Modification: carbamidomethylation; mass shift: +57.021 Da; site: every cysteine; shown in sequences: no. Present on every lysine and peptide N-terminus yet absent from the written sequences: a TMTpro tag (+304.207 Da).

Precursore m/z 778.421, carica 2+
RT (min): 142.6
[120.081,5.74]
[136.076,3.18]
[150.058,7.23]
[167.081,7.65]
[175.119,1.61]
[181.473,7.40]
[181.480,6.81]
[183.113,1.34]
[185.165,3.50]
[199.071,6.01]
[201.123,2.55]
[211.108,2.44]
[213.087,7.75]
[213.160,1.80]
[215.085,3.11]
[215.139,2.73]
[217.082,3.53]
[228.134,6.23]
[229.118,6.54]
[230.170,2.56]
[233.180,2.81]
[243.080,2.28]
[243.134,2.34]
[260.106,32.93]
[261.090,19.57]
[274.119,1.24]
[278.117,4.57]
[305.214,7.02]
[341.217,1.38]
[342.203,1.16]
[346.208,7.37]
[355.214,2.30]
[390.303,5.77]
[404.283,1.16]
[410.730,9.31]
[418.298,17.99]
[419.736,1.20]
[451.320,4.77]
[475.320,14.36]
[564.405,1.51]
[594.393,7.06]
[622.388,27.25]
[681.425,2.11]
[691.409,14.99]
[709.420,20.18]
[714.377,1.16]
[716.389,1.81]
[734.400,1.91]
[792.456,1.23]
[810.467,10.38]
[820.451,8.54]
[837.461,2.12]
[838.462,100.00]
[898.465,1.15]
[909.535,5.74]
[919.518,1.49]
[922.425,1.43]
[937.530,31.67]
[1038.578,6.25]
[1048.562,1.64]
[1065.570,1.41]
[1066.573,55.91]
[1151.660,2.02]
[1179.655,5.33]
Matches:
1) LGFSEVELVQM (confidence 99%)
Chemical formula: C64[13C]7H115N13[15N]2O21S
Calculated mass: 1554.8288 Da
Cleavages seen: 10 of 10
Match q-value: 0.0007
Residues whose order the peaks leave open: none
Peak labels: imm. F (120.081) | y1 (150.058) | internal LV-CO (185.165) | internal SE-H2O (199.071) | internal EV-CO (201.123) | internal EV-H2O (211.108) | internal LV (213.160) | internal EL-CO (215.139) | internal SE (217.082) | internal VQ (228.134) | internal EV (229.118) | internal EL (243.134) | y2-H2O (260.106) | y2-NH3 (261.090) | y2 (278.117) | whole tag (305.214) | internal LVQ (341.217) | internal VEL (342.203) | a1 (390.303) | b1 (418.298) | b2 (475.320) | a3 (594.393) | b3 (622.388) | a4 (681.425) | b4-H2O (691.409) | b4 (709.420) | a5 (810.467) | b5-H2O (820.451) | b5 (838.462) | a6 (909.535) | b6-H2O (919.518) | b6 (937.530) | a7 (1038.578) | b7-H2O (1048.562) | b7 (1066.573) | a8 (1151.660) | b8 (1179.655)

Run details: Organisms in this study: Homo sapiens and Mus musculus. Experimental condition: run type: fraction series; material: hippocampus; tmt channels: wild type and Crbn knockout mice (4 each); fraction: 7. Peptides were produced with trypsin as the protease. MS instrument: Orbitrap Eclipse | fragmentation: HCD.